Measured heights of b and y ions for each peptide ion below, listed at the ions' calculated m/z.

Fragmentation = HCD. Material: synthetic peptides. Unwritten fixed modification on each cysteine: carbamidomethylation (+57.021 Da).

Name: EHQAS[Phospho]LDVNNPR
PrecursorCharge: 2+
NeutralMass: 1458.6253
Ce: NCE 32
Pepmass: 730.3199
peakList:
  175.119: 6  # y1+
  267.109: 100  # b2+
  272.172: 28  # y2+
  386.215: 12  # y3+
  395.167: 48  # b3+
  466.204: 11  # b4+
  500.258: 22  # y4+
  599.326: 46  # y5+
  665.799: 11  # y11++
  714.353: 43  # y6+
  827.437: 25  # y7+
  861.314: 4  # b7+
  994.435: 12  # y8+
  1065.472: 8  # y9+

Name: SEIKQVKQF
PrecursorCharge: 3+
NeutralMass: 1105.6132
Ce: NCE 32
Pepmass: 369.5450
peakList:
  166.086: 100  # y1+
  217.082: 75  # b2+
  294.145: 23  # y2+
  330.166: 7  # b3+
  343.198: 7  # b6++
  389.235: 34  # y6++
  422.240: 49  # y3+
  445.777: 9  # y7++
  458.261: 6  # b4+
  471.274: 4  # b8++
  521.308: 15  # y4+
  586.320: 23  # b5+
  649.367: 17  # y5+
  685.388: 9  # b6+
  777.462: 16  # y6+

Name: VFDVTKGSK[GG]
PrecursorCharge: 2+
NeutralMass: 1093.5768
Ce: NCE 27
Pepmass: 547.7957
peakList:
  247.144: 26  # b2+
  261.156: 10  # y1+
  348.188: 3  # y2+
  362.171: 26  # b3+
  405.209: 7  # y3+
  424.727: 2  # y7++
  461.239: 3  # b4+
  498.261: 16  # y8++
  533.304: 8  # y4+
  562.287: 2  # b5+
  634.352: 34  # y5+
  733.420: 21  # y6+
  834.436: 4  # b8+
  848.447: 100  # y7+
  995.516: 21  # y8+

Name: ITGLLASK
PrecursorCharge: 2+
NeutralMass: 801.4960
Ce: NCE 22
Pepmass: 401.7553
peakList:
  215.139: 42  # b2+
  234.145: 4  # y2+
  272.160: 2  # b3+
  305.182: 5  # y3+
  345.213: 4  # y7++
  385.245: 2  # b4+
  418.266: 7  # y4+
  531.350: 3  # y5+
  588.372: 100  # y6+
  689.419: 76  # y7+

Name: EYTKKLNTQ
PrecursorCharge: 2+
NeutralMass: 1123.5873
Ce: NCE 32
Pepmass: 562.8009
peakList:
  147.076: 100  # y1+
  248.124: 64  # y2+
  293.113: 21  # b2+
  362.167: 7  # y3+
  394.161: 6  # b3+
  416.748: 28  # y7++
  475.251: 9  # y4+
  489.766: 21  # b8++
  498.280: 37  # y8++
  603.346: 47  # y5+
  731.441: 46  # y6+
  763.435: 12  # b6+
  832.489: 78  # y7+
  877.478: 15  # b7+
  978.525: 15  # b8+
  995.552: 5  # y8+

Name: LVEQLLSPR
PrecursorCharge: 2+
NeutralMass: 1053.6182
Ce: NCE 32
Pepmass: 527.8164
peakList:
  175.119: 4  # y1+
  213.160: 38  # b2+
  272.172: 16  # y2+
  342.202: 5  # b3+
  359.204: 49  # y3+
  470.261: 7  # b4+
  471.274: 2  # y8++
  472.288: 45  # y4+
  583.345: 5  # b5+
  585.372: 37  # y5+
  713.430: 35  # y6+
  842.473: 100  # y7+
  941.541: 12  # y8+

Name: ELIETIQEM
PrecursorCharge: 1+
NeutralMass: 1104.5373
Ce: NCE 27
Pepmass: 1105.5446
peakList:
  150.058: 18  # y1+
  243.134: 64  # b2+
  279.101: 6  # y2+
  356.218: 54  # b3+
  407.159: 44  # y3+
  485.261: 40  # b4+
  520.244: 10  # y4+
  586.308: 100  # b5+
  621.291: 12  # y5+
  699.392: 30  # b6+
  750.334: 8  # y6+
  827.451: 20  # b7+
  863.418: 4  # y7+
  956.494: 26  # b8+

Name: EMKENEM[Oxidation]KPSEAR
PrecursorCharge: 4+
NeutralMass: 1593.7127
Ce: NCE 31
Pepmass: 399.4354
peakList:
  175.119: 16  # y1+
  246.156: 58  # y2+
  280.145: 17  # y5++
  344.193: 10  # y6++
  375.199: 16  # y3+
  417.711: 9  # y7++
  445.550: 6  # y11+++
  462.231: 23  # y4+
  559.283: 100  # y5+
  603.775: 2  # y10++
  687.378: 6  # y6+

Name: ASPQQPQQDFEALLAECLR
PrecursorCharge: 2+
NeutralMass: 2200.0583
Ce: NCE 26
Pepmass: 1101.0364
peakList:
  175.119: 2  # y1+
  384.188: 3  # b4+
  448.234: 5  # y3+
  512.246: 19  # b5+
  577.276: 6  # y4+
  648.313: 13  # y5+
  737.358: 1  # b7+
  761.397: 9  # y6+
  845.417: 10  # y14++
  865.416: 2  # b8+
  874.482: 4  # y7+
  909.446: 8  # y15++
  945.519: 5  # y8+
  980.443: 1  # b9+
  1022.002: 100  # y17++
  1065.518: 2  # y18++
  1074.561: 3  # y9+
  1221.630: 4  # y10+
  1256.554: 2  # b11+
  1336.657: 4  # y11+
  1440.675: 2  # b13+
  1464.715: 2  # y12+
  1553.759: 2  # b14+
  1689.827: 17  # y14+